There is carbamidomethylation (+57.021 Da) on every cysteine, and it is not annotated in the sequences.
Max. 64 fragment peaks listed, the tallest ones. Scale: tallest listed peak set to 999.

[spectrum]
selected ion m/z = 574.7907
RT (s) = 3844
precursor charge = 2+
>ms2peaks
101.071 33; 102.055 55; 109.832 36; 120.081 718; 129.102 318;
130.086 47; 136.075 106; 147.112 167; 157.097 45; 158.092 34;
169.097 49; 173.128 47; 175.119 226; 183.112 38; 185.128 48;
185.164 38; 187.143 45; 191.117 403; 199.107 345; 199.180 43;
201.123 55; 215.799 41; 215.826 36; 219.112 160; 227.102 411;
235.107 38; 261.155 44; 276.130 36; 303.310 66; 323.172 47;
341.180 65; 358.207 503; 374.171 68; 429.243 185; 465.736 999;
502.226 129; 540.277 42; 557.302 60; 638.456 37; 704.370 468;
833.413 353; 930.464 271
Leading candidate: FAPEFQAPNK
Probability correct: 99%
Theoretical neutral mass: 1147.5662 Da; Precursor error: +0.6 ppm; Matched intensity: 85%; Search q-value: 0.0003; Neutral mass: 1147.567 Da
Assignments: y8(2+) 465.736; imm(F) 120.081; y3 358.207; y6 704.370; int(PE) 227.102; a2 191.117; y7 833.413; int(PE-CO) 199.107; y1-H2O 129.102; y8 930.464; y4 429.243; y1 147.112; b2 219.112; int(PEFQ) 502.226; int(PEF) 374.171; y3-NH3 341.180; y5 557.302; imm(E) 102.055; int(AP) 169.097; y1-NH3 130.086; y2 261.155; y5-NH3 540.277; imm(Q) 101.071

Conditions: Digestion protease: trypsin. The mass spectrometer was Q Exactive HF.